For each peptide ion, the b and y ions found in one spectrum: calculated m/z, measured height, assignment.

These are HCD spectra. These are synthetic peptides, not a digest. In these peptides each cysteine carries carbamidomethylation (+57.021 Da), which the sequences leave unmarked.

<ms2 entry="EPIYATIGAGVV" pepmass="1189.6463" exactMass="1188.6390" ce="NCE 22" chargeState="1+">
<peak_mz>574.287 616.366 675.335 788.419 845.440 916.477 973.499 1072.567</peak_mz>
<int>18 17 20 59 31 58 47 100</int>
<assignment>"b5+" "y7+" "b6+" "b7+" "b8+" "b9+" "b10+" "b11+"</assignment>
</ms2>

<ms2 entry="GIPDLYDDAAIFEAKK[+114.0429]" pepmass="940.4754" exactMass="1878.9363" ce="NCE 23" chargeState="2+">
<peak_mz>389.251 460.288 496.277 589.330 659.340 736.399 749.383 849.483 855.423 911.965 920.520 991.557 1031.468 1106.584 1144.552 1221.611 1291.620 1384.674 1497.758 1709.838</peak_mz>
<int>1 2 3 2 3 6 2 4 100 1 3 2 1 3 2 6 1 6 1 1</int>
<assignment>"y2+" "y3+" "b5+" "y4+" "b6+" "y5+" "y12++" "y6+" "y14++" "y15++" "y7+" "y8+" "b10+" "y9+" "b11+" "y10+" "b12+" "y11+" "y12+" "y14+"</assignment>
</ms2>

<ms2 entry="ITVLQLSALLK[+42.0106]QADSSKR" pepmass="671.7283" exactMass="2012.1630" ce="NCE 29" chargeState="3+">
<peak_mz>175.119 215.139 303.214 314.207 390.246 396.204 427.292 477.278 481.257 537.799 555.350 592.305 594.341 629.859 663.342 668.434 673.375 729.917 791.401 793.947 826.503 850.489 900.023 939.587 950.547 961.506 1074.590 1187.674 1258.711 1345.743 1458.828</peak_mz>
<int>6 28 1 11 1 1 4 11 6 9 7 9 8 11 15 1 45 74 24 85 1 100 86 1 54 25 21 10 7 13 5</int>
<assignment>"y1+" "b2+" "y2+" "b3+" "y3+" "y7++" "b4+" "y4+" "y8++" "y9++" "b5+" "y5+" "y10++" "y11++" "y6+" "b6+" "y12++" "y13++" "y7+" "y14++" "b8+" "y15++" "y16++" "b9+" "y17++" "y8+" "y9+" "y10+" "y11+" "y12+" "y13+"</assignment>
</ms2>

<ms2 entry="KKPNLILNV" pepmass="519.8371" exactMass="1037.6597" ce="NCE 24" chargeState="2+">
<peak_mz>118.086 232.129 257.197 345.213 347.734 404.276 458.297 461.298 581.377 694.461 782.477 807.545 910.572 921.588</peak_mz>
<int>57 81 24 40 10 9 6 61 15 67 37 100 10 21</int>
<assignment>"y1+" "y2+" "b2+" "y3+" "b6++" "b7++" "y4+" "b8++" "b5+" "b6+" "y7+" "b7+" "y8+" "b8+"</assignment>
</ms2>

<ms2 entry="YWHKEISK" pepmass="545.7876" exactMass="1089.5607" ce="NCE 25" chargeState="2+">
<peak_mz>147.113 234.145 347.229 350.150 371.216 464.256 472.735 476.271 487.209 604.366 615.304 741.425 744.346 857.430 927.505 944.462</peak_mz>
<int>10 15 8 42 59 33 3 10 25 30 6 100 8 13 4 11</int>
<assignment>"y1+" "y2+" "y3+" "b2+" "y6++" "y7++" "b7++" "y4+" "b3+" "y5+" "b4+" "y6+" "b5+" "b6+" "y7+" "b7+"</assignment>
</ms2>

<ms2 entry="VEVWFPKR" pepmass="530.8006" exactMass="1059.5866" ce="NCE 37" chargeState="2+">
<peak_mz>175.119 229.118 274.171 303.214 328.187 367.211 400.267 416.745 481.266 514.266 547.335 733.414 832.483 961.525</peak_mz>
<int>34 100 3 2 11 9 57 5 2 3 68 87 56 19</int>
<assignment>"y1+" "b2+" "y4++" "y2+" "b3+" "y5++" "y3+" "y6++" "y7++" "b4+" "y4+" "y5+" "y6+" "y7+"</assignment>
</ms2>

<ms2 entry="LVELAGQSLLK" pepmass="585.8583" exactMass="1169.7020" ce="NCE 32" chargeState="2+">
<peak_mz>147.113 213.160 260.197 342.202 358.719 373.281 415.261 455.286 460.313 526.324 588.372 645.393 716.430 829.514 958.557 1057.625</peak_mz>
<int>12 100 11 58 5 6 2 8 19 2 6 67 79 47 93 8</int>
<assignment>"y1+" "b2+" "y2+" "b3+" "y7++" "y3+" "y8++" "b4+" "y4+" "b5+" "y5+" "y6+" "y7+" "y8+" "y9+" "y10+"</assignment>
</ms2>

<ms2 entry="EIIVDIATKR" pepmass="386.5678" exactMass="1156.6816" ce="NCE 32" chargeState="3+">
<peak_mz>175.119 202.634 238.153 243.134 294.695 303.214 352.208 401.743 404.262 458.285 475.299 588.383 703.410 802.478</peak_mz>
<int>28 1 5 4 19 6 26 30 27 9 90 50 100 21</int>
<assignment>"y1+" "y3++" "y4++" "b2+" "y5++" "y2+" "y6++" "y7++" "y3+" "y8++" "y4+" "y5+" "y6+" "y7+"</assignment>
</ms2>

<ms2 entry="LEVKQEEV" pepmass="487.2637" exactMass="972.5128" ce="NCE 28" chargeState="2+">
<peak_mz>118.086 243.134 247.129 342.202 364.203 428.724 430.722 470.297 504.230 598.356 632.325 727.398 731.393 856.441 860.436</peak_mz>
<int>39 99 5 8 4 11 3 4 8 7 32 29 100 40 36</int>
<assignment>"y1+" "b2+" "y2+" "b3+" "b6++" "b7++" "y7++" "b4+" "y4+" "b5+" "y5+" "b6+" "y6+" "b7+" "y7+"</assignment>
</ms2>